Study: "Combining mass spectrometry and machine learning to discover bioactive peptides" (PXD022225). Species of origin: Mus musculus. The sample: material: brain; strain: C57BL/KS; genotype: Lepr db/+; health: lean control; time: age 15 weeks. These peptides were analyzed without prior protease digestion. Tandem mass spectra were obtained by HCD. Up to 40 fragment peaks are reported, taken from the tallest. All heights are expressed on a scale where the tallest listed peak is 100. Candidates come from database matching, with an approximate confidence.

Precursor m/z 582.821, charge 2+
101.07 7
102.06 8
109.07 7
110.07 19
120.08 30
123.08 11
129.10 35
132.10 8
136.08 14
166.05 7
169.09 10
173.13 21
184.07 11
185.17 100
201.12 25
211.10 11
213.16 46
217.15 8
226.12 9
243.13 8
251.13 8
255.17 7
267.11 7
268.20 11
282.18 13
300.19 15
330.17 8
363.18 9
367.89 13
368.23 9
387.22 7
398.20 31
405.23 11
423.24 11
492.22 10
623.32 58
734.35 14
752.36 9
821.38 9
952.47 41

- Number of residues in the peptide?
  A total of 10 residues.

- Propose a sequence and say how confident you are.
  {"VLSLEPQHEL": 0.99}

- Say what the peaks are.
  132.10 [y1+]; 398.20 [y3+]; 623.32 [y5+]; 752.36 [y6+]; 952.47 [y8+]; 213.16 [b2+]; 300.19 [b3+]; 243.13 [y2-H2O+]; 734.35 [y6-H2O+]; 282.18 [b3-H2O+]; 185.17 [a2+]; 173.13 [internal-LS-CO]; 201.12 [internal-LS]; 226.12 [internal-PQ]; 267.11 [internal-HE]; 330.17 [internal-SLE]; 363.18 [internal-PQH]; 492.22 [internal-EPQH]; 101.07 [Imm-Q]; 102.06 [Imm-E]; 110.07 [Imm-H]